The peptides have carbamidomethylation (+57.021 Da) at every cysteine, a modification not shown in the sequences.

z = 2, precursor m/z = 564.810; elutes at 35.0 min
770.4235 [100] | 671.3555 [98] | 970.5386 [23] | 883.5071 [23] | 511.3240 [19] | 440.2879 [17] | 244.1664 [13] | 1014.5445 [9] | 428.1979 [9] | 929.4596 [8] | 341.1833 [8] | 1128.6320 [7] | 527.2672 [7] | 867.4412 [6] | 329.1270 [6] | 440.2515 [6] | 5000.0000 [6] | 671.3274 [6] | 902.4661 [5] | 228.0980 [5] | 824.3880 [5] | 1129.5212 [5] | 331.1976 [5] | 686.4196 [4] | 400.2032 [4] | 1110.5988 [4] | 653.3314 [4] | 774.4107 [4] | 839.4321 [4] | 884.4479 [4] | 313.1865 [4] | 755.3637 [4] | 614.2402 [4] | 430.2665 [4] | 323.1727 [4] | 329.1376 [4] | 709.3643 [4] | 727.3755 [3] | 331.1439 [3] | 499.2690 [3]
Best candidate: GTSLVCAPVPK (0.99)
Mods: only the fixed ones | Formula: C49H85N13O15S | Monoisotopic mass: 1127.6009 Da | Bonds covered: 7 of 10 | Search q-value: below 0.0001 | Neutral mass: 1127.605 Da
Fragment matches:
y2 244.1664
y4 440.2879
y5 511.3240
y6 671.3555
y7 770.4235
y8 883.5071
y9 970.5386
b3-H2O 228.0980
b4-H2O 341.1833
b5-H2O 440.2515
b9-H2O 867.4412
int CAP 329.1270
int VCA 331.1439
int VCAP 428.1979

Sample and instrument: The biological source of the sample is Adineta vaga. Conditions of this sample: material: whole animal soluble protein extract. The proteins were cleaved with trypsin. The instrument was timsTOF Pro.